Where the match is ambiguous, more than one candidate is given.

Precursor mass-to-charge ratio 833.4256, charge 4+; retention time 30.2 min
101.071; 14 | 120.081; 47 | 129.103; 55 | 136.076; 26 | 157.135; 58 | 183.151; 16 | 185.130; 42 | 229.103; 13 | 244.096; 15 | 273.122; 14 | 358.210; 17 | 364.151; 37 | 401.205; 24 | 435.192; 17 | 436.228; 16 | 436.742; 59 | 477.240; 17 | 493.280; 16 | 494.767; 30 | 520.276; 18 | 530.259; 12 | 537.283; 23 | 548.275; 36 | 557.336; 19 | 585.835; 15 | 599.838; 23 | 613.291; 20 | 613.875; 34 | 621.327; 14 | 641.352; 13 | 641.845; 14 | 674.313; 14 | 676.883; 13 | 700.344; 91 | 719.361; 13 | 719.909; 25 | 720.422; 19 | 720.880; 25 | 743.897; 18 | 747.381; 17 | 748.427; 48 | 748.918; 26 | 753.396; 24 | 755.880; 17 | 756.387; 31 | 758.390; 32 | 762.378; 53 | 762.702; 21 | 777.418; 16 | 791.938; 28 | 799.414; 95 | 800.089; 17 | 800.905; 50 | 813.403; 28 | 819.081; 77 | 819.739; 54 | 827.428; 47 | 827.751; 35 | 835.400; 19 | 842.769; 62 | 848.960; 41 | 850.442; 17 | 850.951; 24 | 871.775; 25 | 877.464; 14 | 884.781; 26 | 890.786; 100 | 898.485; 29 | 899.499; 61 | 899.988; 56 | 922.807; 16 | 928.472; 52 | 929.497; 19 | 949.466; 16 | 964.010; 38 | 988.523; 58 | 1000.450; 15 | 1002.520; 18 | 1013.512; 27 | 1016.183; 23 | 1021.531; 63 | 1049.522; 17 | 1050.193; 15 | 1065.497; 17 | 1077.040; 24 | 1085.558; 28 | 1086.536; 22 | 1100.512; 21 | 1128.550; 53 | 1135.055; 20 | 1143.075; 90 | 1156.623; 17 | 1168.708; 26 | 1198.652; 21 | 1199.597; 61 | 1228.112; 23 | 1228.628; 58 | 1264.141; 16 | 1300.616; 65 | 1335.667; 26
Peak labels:
436.742  y_9^2+
493.280  y_10^2+
557.336  y_11^2+
613.875  y_12^2+
719.909  y_14^2+
748.427  y_15^2+
791.938  y_16^2+
848.960  y_17^2+
899.499  y_18^2+
964.010  y_19^2+
1021.531  y_20^2+
1085.558  y_21^2+
1143.075  y_22^2+
762.378  y_22^3+
1199.597  y_23^2+
800.089  y_23^3+
1228.112  y_24^2+
819.081  y_24^3+
842.769  y_25^3+
871.775  y_26^3+
1335.667  y_27^2+
890.786  y_27^3+
928.472  y_28^3+
1049.522  y_31^3+
185.130  b_2
401.205  b_4
548.275  b_5
758.390  y_8-17
1077.040  y_21-17^2+
530.259  b_5-18
157.135  a_2
520.276  a_5
244.096  int. DQ
273.122  int. GSAG
364.151  int. TDF
477.240  int. ITDF
101.071  imm. Q
120.081  imm. F
Peptide candidates:
- AITDFLGSAGIDQDETNSGPDLKIPGRGVSGSR 99%
Monoisotopic mass: 3329.6488 Da
Share of listed intensity explained: 46%
Source protein: Anthranilate synthase (DEACI_2586, A0A8S0XC57)
Protein positions: 214-246
Protein's organism: Acididesulfobacillus acetoxydans
Likely interfering peptide: KGIKFQNGDPLTADDVVYTFNR [z=3] - y_4 537.283, y_5 700.344, y_6 799.414, y_7 898.485, b_9 988.523, y_8 1013.512

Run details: Origin (species): Acididesulfobacillus acetoxydans. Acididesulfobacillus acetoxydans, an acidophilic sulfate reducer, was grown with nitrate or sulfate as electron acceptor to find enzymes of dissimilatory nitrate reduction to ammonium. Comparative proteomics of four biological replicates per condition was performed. Protein cleavage by trypsin. Setup: Orbitrap Exploris 480, HCD.